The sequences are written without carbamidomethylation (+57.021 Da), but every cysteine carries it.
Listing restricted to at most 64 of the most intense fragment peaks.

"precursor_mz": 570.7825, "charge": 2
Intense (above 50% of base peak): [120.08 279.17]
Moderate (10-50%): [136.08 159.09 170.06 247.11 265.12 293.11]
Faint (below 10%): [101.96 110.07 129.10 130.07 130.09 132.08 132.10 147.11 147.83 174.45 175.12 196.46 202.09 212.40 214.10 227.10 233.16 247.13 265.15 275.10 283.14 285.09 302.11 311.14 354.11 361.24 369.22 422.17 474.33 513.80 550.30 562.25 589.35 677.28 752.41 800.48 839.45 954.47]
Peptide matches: {"WDSYDLTIK": "90%"}
Theoretical neutral mass: 1139.5499 Da
Precursor error: +0.5 ppm
Bond coverage: 7 of 8
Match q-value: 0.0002
Protein match: Protocadherin 1 (Pcdh1, F7BJK1)
Fragment matches: 129.10 -> y1-H2O, 130.09 -> y1-NH3, 136.08 -> immonium Y, 147.11 -> y1, 159.09 -> immonium W, 302.11 -> b2, 361.24 -> y3, 474.33 -> y4, 589.35 -> y5, 752.41 -> y6, 839.45 -> y7, 954.47 -> y8

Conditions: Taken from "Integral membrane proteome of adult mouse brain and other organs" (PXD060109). Species of origin: Mus musculus. The sample: genotype: wild type; material: forebrain; extract: integral membrane fraction (carbonate-extracted); time: adult. Digest: trypsin.